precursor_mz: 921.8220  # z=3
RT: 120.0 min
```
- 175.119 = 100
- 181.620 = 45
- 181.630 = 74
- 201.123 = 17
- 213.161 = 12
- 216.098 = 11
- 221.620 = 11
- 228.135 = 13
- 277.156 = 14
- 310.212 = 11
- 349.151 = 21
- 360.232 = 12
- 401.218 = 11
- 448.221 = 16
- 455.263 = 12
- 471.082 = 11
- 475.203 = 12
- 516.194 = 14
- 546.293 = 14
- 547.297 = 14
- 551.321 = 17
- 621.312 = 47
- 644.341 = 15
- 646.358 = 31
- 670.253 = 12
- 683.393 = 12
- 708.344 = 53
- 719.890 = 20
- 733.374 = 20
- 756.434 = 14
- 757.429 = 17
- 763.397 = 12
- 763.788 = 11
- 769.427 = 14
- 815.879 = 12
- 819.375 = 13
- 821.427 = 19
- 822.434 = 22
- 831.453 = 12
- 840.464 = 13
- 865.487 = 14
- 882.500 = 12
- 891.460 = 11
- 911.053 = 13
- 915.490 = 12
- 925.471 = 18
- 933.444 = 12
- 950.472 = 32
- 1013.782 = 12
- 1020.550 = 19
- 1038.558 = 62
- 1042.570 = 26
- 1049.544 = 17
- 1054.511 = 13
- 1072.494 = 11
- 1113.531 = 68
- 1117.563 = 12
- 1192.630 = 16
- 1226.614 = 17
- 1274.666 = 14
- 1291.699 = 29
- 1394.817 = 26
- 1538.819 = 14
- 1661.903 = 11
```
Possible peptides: {"VANGLLGDQGLPGVFVLYELSPMM(+15.99)VK": "toss-up, 50%", "VANGLLGDQGLPGVFVLYELSPM(+15.99)MVK": "toss-up, 40%"}
Localization is not certain.
From protein: Endoplasmic reticulum-Golgi intermediate compartment protein (Ergic3, G3HAQ9)
Species: Cricetulus griseus
Neutral mass: 2762.444 Da
Identified fragments (first sequence):
ion	m/z
int. PGVF	401.218
b5	455.263
int. PMM(+15.99)V	475.203
b6-17	551.321
y5	621.312
y6-64	644.341
y6	708.344
y7-64	757.429
y7	821.427
b10	925.471
y8-17	933.444
y8	950.472
b11-18	1020.550
b11	1038.558
y9	1113.531
b13	1192.630
y10	1226.614
b14-17	1274.666
b14	1291.699
y15-64	1661.903

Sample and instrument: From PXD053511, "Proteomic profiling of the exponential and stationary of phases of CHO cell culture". The sample was prepared from Cricetulus griseus. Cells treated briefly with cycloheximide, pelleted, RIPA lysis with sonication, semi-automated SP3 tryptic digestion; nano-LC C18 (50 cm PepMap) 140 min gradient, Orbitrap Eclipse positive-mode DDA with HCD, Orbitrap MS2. Experimental condition: strain: CHO-K1GS (non-antibody producing); material: cell pellet; medium: CD FortiCHO with 4 mM L-glutamine; treatment: cycloheximide before harvest; dose: 100 µg/ml for 5 min; time: 96 h (exponential phase). The digesting enzyme was trypsin. Acquired on Orbitrap Eclipse with HCD.